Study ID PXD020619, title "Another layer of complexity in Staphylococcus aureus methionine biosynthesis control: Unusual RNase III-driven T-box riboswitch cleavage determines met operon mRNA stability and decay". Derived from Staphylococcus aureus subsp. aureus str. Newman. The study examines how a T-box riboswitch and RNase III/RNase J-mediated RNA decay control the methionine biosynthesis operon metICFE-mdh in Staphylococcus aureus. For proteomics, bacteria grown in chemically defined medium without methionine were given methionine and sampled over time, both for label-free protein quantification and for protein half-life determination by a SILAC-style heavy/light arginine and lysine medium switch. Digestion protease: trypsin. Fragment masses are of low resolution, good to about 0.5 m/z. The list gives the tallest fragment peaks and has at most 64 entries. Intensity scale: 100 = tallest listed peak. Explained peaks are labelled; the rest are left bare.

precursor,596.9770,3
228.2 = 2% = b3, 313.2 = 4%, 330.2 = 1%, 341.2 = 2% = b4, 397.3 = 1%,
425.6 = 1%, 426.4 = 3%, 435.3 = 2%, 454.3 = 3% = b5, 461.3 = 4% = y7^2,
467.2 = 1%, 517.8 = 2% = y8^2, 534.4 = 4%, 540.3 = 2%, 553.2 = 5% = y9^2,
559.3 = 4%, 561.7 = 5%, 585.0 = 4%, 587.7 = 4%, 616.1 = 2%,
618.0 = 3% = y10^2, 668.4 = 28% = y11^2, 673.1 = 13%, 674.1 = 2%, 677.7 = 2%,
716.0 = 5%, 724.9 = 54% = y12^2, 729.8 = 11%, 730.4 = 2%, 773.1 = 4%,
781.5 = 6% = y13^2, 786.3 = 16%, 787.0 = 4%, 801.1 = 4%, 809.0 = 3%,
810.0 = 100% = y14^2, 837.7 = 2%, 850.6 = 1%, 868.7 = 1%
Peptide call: GLGLLTEAIKDDQMER [99%]
Formula: C75H129N21O27S
Precursor mass error: +0.2 ppm
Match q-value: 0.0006
Protein's organism: Staphylococcus aureus